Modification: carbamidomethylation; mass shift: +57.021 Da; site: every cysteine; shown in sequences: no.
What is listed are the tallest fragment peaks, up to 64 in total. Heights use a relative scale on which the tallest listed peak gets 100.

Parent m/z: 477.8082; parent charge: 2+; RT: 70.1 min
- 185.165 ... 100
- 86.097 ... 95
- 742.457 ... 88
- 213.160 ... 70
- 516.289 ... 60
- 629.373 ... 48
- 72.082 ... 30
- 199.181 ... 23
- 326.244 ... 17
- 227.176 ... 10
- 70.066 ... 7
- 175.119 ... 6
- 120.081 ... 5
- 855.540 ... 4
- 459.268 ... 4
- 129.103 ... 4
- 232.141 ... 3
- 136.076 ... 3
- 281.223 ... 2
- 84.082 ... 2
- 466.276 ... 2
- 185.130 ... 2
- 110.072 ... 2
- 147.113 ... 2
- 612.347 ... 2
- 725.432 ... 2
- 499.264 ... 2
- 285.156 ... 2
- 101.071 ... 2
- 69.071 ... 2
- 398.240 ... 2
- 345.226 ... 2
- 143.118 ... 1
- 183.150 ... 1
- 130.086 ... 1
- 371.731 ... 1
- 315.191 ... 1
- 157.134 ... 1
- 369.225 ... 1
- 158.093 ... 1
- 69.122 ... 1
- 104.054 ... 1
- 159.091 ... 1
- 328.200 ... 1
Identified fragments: y1+ 175.119 | y2+ 232.141 | y3+ 345.226 | y4+ 459.268 | y5+ 516.289 | y6+ 629.373 | y6++ 315.191 | y7+ 742.457 | y7++ 371.731 | y8+ 855.540 | b2+ 213.160 | b3+ 326.244 | y1-NH3+ 158.093 | y3-NH3+ 328.200 | y5-NH3+ 499.264 | y6-NH3+ 612.347 | y7-NH3+ 725.432 | a2+ 185.165 | IL-CO internal 199.181 | IL internal 227.176 | IGN internal 285.156 | LIGN internal 398.240 | imm V 72.082 | imm L/I 86.097
Peptide candidates:
  VILIGNLGR: 99%
Mods: none | Elemental formula: C43H79N13O11 | Error: -0.4 ppm | Bond coverage: 8 of 8 | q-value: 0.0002 | Protein match: Single-stranded DNA-binding protein (ssb, A0ABX6EFI9) | Measured neutral mass: 953.602 Da

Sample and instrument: In terms of species, the sample is from Methylocystis hydrogenophila. The sample: strain: SC2; material: cells. Cleavage enzyme: trypsin. Spectra from Q Exactive.